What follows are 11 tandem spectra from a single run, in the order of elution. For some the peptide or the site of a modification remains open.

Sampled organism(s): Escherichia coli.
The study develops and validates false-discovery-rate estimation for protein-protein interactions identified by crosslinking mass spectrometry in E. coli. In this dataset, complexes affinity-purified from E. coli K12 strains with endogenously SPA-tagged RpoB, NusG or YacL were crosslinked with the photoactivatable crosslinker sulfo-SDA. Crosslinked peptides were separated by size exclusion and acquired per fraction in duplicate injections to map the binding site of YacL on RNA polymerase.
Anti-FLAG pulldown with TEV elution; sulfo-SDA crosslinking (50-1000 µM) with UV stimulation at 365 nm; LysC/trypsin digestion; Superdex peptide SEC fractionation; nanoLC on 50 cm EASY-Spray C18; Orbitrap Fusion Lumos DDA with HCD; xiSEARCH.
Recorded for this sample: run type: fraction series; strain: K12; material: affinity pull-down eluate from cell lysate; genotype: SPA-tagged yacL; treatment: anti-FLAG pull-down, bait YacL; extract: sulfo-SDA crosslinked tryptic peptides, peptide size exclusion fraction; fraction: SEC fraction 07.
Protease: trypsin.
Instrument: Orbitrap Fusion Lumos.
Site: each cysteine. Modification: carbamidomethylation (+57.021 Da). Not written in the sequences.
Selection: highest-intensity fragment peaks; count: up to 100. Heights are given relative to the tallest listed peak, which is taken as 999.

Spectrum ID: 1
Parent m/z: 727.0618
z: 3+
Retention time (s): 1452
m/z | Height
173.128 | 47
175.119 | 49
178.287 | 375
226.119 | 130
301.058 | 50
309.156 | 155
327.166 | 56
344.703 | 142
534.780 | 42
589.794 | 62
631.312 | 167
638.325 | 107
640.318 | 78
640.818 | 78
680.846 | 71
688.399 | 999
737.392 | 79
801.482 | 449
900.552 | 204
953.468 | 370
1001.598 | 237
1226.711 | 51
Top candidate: KHESGVVTDPQTVLPTTTLR [0.90]
Precursor mass error: -0.4 ppm
Assigned peaks: 175.119 = y1 | 688.399 = y6 | 344.703 = y6++ | 801.482 = y7 | 900.552 = y8 | 1001.598 = y9 | 1226.711 = y11 | 638.325 = b6 | 737.392 = b7 | 953.468 = b9 | 589.794 = b11++ | 640.318 = b12++ | 631.312 = b12-H2O++ | 680.846 = b13-H2O++ | 226.119 = internal-PQ | 309.156 = internal-PQT-H2O | 327.166 = internal-PQT | 640.818 = b12++ iso1

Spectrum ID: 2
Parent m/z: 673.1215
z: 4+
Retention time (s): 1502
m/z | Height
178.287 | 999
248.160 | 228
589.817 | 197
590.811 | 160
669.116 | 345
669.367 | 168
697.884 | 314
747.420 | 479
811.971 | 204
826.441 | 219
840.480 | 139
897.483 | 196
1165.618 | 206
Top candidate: IANRELEANGKVGATYSRDLLGITK [0.90]
Precursor mass error: +0.4 ppm
Assigned peaks: 248.160 = y2 | 697.884 = y13++ | 747.420 = y14++ | 826.441 = b7 | 897.483 = b8 | 589.817 = b11-H2O++

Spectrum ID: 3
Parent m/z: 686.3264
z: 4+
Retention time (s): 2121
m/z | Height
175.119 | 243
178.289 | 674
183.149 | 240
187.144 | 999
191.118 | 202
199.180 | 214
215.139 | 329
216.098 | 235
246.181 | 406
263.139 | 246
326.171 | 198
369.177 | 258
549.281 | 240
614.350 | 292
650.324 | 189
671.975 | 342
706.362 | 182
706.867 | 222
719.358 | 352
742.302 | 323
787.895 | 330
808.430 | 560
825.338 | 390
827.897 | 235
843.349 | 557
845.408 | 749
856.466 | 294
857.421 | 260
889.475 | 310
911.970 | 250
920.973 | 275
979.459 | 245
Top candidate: MAMHGVDTPIDYLNSHGTSTPVGDVK [0.90]
Precursor mass error: -0.9 ppm
Assigned peaks: 246.181 = y2 | 614.350 = y6 | 549.281 = y11++ | 706.362 = y14++ | 787.895 = y15++ | 845.408 = y16++ | 742.302 = b7 | 843.349 = b8 | 825.338 = b8-H2O | 326.171 = internal-PID | 369.177 = internal-PVGD | 706.867 = y14++ iso1

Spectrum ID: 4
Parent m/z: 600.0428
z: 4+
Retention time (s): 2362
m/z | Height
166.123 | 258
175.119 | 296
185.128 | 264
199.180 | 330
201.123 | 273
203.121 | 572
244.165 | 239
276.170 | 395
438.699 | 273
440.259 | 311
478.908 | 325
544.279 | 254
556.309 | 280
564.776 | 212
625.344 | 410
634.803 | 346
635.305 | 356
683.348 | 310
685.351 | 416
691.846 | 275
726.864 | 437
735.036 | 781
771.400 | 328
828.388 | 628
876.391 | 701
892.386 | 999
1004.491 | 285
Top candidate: AKQDLEM[+15.9949]EALTFKPEEWGMK [0.65]; or AKQDLEMEALTFKPEEWGM[+15.9949]K [0.25]
The doubt is over which residue is modified.
Assigned peaks, assuming the first: 876.391 = y7 | 438.699 = y7++ | 1004.491 = y8 | 683.348 = y11++ | 556.309 = b5 | 685.351 = b6

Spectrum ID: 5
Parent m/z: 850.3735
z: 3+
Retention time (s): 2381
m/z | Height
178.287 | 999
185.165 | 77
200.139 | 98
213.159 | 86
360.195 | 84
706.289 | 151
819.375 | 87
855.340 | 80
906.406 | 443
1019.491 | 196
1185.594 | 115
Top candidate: LVM[+15.9949]SCM[+15.9949]TPASDGTFISIDDEEAK [0.90]
Precursor mass error: -1.3 ppm
Assigned peaks: 706.289 = y6 | 819.375 = y7 | 906.406 = y8 | 1019.491 = y9 | 213.159 = b2 | 360.195 = b3 | 855.340 = b7 | 200.139 = y2-H2O | 185.165 = a2

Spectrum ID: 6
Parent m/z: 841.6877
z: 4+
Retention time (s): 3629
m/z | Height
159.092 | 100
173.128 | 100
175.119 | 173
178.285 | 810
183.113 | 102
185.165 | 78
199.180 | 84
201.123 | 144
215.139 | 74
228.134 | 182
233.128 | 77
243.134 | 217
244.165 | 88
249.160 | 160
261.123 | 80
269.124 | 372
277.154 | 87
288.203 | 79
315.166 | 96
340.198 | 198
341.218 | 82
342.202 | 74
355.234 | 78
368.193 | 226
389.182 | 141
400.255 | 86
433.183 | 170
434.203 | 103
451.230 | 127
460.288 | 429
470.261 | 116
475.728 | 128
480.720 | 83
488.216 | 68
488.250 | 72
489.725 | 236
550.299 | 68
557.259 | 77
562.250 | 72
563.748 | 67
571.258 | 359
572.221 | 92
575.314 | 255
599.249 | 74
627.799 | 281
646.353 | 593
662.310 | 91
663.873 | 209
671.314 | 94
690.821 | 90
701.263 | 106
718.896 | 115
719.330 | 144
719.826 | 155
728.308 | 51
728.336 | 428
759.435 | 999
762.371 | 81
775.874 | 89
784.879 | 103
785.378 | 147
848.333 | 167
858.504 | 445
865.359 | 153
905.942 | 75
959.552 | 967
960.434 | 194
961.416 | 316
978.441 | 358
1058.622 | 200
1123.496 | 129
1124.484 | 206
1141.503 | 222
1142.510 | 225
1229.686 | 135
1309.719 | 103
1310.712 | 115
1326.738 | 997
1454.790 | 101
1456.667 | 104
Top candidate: QHGHEEFIYLSGGILEVQPGNVTVLADTAIR [0.99]
Precursor mass error: -1.3 ppm
Assigned peaks: 175.119 = y1 | 288.203 = y2 | 460.288 = y4 | 575.314 = y5 | 646.353 = y6 | 759.435 = y7 | 858.504 = y8 | 959.552 = y9 | 1058.622 = y10 | 1229.686 = y12 | 1326.738 = y13 | 663.873 = y13++ | 1454.790 = y14 | 865.359 = b7 | 433.183 = b7++ | 978.441 = b8 | 489.725 = b8++ | 1141.503 = b9 | 571.258 = b9++ | 627.799 = b10++ | 671.314 = b11++ | 728.336 = b13++ | 784.879 = b14++ | 905.942 = b16++ | 315.166 = y6-NH3++ | 1309.719 = y13-NH3 | 718.896 = y14-H2O++ | 572.221 = b5-NH3 | 701.263 = b6-NH3 | 848.333 = b7-NH3 | 960.434 = b8-H2O | 961.416 = b8-NH3 | 480.720 = b8-H2O++ | 1123.496 = b9-H2O | 1124.484 = b9-NH3 | 562.250 = b9-H2O++ | 662.310 = b11-H2O++ | 690.821 = b12-H2O++ | 719.330 = b13-H2O++ | 719.826 = b13-NH3++ | 775.874 = b14-H2O++ | 173.128 = internal-LS-CO | 183.113 = internal-LS-H2O | 201.123 = internal-LS | 215.139 = internal-LE-CO | 228.134 = internal-VQ | 243.134 = internal-LE | 249.160 = internal-IY-CO | 269.124 = internal-PGN | 277.154 = internal-IY | 341.218 = internal-GGIL | 342.202 = internal-LEV | 368.193 = internal-PGNV | 470.261 = internal-LEVQ | 785.378 = b14++ iso1 | 1142.510 = b9 iso1 | 1310.712 = y13-NH3 iso1

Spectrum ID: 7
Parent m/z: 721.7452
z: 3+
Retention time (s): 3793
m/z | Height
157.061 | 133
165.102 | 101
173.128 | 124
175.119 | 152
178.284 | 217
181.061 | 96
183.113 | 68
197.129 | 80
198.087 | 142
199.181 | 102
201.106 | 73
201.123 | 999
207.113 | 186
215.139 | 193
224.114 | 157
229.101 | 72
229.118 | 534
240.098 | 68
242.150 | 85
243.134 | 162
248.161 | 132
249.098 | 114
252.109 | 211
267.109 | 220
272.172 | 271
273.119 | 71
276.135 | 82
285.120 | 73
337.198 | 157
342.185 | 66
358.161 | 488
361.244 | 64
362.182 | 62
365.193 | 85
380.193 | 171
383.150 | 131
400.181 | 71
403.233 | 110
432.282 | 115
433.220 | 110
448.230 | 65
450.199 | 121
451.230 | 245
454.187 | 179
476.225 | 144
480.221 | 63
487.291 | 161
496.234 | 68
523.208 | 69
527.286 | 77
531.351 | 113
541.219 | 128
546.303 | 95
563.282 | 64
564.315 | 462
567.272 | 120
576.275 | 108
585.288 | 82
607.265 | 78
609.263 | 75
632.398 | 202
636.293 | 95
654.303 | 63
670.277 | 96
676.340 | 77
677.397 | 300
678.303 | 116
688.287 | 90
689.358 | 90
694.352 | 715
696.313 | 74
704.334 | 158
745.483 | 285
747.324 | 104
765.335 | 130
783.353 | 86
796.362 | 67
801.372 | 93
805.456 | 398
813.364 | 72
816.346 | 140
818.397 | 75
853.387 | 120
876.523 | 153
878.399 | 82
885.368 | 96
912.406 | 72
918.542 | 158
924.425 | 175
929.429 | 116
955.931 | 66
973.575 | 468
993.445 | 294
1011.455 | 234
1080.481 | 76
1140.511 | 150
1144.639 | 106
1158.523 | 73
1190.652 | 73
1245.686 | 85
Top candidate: EHLAILQLTGNPMLTVALTK [0.99]
Precursor mass error: +0.2 ppm
Assigned peaks: 248.161 = y2 | 361.244 = y3 | 432.282 = y4 | 531.351 = y5 | 632.398 = y6 | 745.483 = y7 | 876.523 = y8 | 973.575 = y9 | 487.291 = y9++ | 1144.639 = y11 | 1245.686 = y12 | 267.109 = b2 | 380.193 = b3 | 451.230 = b4 | 564.315 = b5 | 677.397 = b6 | 805.456 = b7 | 403.233 = b7++ | 918.542 = b8 | 1190.652 = b11 | 249.098 = b2-H2O | 362.182 = b3-H2O | 433.220 = b4-H2O | 546.303 = b5-H2O | 273.119 = internal-TGN | 342.185 = internal-PML

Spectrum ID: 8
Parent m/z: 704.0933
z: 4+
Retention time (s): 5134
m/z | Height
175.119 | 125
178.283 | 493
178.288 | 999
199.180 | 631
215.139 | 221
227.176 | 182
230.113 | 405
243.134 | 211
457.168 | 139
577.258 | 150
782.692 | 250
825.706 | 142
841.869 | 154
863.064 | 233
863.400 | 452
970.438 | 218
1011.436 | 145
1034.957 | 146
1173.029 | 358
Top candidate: LLLEYLEEKYEEHLYERDEGDK [0.90]
Precursor mass error: -0.1 ppm
Assigned peaks: 1011.436 = y8 | 841.869 = y13++ | 970.438 = y15++ | 1034.957 = y16++ | 1173.029 = y18++ | 863.064 = y20+++ | 227.176 = b2 | 199.180 = a2 | 863.400 = y20+++ iso1

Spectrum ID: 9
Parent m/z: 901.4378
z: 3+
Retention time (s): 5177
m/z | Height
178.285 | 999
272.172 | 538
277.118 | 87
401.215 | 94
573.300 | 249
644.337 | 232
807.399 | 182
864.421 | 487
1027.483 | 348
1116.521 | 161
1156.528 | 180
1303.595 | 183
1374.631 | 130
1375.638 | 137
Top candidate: VWDSVLSEEAVLAFEYGYATAEPR [0.90]
Precursor mass error: +0.2 ppm
Assigned peaks: 272.172 = y2 | 401.215 = y3 | 573.300 = y5 | 644.337 = y6 | 807.399 = y7 | 864.421 = y8 | 1027.483 = y9 | 1156.528 = y10 | 1303.595 = y11 | 1374.631 = y12 | 1116.521 = b10 | 277.118 = internal-FE | 1375.638 = y12 iso1

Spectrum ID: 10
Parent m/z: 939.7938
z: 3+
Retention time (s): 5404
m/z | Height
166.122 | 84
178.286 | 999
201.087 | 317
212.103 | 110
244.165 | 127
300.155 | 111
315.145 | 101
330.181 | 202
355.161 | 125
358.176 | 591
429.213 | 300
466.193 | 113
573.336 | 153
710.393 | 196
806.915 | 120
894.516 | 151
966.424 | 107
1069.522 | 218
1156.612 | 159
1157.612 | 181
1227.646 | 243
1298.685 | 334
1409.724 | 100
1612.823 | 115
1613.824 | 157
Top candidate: [-17.0265]-QFVAEQGDSLFWQAAFDALHAQQVK [0.90]
Precursor mass error: +1.3 ppm
Assigned peaks: 573.336 = y5 | 710.393 = y6 | 894.516 = y8 | 1156.612 = y10 | 1227.646 = y11 | 1298.685 = y12 | 1612.823 = y14 | 806.915 = y14++ | 358.176 = b3 | 429.213 = b4 | 1409.724 = y13-NH3 | 330.181 = a3 | 201.087 = internal-AE | 300.155 = internal-VAE | 315.145 = internal-WQ | 1157.612 = y10 iso1 | 1613.824 = y14 iso1

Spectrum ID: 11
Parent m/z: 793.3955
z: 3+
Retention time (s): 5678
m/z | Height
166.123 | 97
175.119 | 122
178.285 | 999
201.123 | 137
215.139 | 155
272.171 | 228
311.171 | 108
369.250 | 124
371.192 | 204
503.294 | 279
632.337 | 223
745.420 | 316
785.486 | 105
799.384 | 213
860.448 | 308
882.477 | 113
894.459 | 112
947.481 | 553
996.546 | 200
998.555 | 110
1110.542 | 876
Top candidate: IEQLADEIENIYSDLEQLSR [0.90]
Precursor mass error: -0.1 ppm
Assigned peaks: 175.119 = y1 | 503.294 = y4 | 632.337 = y5 | 745.420 = y6 | 860.448 = y7 | 947.481 = y8 | 1110.542 = y9 | 371.192 = b3 | 799.384 = b7 | 894.459 = b8-H2O | 215.139 = a2 | 201.123 = internal-LS